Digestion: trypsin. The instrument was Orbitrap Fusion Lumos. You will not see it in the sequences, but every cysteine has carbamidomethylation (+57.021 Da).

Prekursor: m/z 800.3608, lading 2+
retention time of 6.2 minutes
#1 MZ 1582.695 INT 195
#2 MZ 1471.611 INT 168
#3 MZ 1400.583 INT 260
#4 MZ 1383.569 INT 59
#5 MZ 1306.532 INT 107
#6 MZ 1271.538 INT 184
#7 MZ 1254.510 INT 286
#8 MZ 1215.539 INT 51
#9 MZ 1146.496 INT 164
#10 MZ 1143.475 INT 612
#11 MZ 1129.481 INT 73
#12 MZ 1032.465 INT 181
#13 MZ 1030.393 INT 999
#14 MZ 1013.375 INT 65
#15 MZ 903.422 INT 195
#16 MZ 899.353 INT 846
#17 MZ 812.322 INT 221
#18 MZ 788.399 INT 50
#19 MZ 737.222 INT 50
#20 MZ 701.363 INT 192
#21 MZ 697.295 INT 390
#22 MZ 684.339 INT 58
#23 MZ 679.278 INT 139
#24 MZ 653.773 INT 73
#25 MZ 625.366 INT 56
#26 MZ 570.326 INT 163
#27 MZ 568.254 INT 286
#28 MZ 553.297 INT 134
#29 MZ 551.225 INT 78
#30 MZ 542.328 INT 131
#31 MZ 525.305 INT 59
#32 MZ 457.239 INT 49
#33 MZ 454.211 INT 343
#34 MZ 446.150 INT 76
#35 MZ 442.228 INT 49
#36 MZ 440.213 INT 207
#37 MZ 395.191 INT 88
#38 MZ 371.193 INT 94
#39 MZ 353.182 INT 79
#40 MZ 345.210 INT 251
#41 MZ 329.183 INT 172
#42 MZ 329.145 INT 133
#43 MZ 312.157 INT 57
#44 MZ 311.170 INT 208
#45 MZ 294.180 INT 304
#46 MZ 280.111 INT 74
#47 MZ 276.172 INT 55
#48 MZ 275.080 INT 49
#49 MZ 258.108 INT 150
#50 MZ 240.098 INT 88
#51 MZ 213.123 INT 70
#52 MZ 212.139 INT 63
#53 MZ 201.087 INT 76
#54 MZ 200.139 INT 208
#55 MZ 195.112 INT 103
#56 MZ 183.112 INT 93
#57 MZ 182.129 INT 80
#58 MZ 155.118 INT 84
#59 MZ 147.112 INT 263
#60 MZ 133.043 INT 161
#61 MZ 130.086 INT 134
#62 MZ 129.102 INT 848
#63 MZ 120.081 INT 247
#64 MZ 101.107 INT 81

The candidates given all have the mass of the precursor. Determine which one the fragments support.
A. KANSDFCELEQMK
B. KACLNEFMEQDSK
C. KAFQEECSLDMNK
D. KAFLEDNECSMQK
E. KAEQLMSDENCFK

Choice E, KAEQLMSDENCFK. b and y ions matched in the spectrum: 4 for A, 4 for B, 4 for C, 4 for D and 22 for E.

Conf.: secure, 99%
Annotation:
ion	m/z
y8	1030.39
y1-H2O	129.10
y7	899.35
y9	1143.48
y5	697.30
y3	454.21
y2	294.18
y4	568.25
y10-NH3	1254.51
y1	147.11
y11	1400.58
imm F	120.08
y6	812.32
b3-H2O	311.17
b2	200.14
b4-NH3	440.21
b8	903.42
b6	701.36
y10	1271.54
b9	1032.47
b3	329.18
y12	1471.61
b5	570.33
imm C(cam)	133.04
EQ internal	258.11
y5-H2O	679.28
y1-NH3	130.09
b5-NH3	553.30
AEQ internal	329.15
a5	542.33
b11	1306.53
EQL internal	371.19
b2-NH3	183.11
EQ-H2O internal	240.10
a1	101.11
b2-H2O	182.13
EQL-H2O internal	353.18
y4-NH3	551.23
SDEN internal	446.15
AE internal	201.09
b10-NH3	1129.48
b11(2+)	653.77
y8-NH3	1013.38
b6-NH3	684.34
b3-NH3	312.16
y2-H2O	276.17
b7	788.40
NC internal	275.08
b4	457.24
AEQL internal	442.23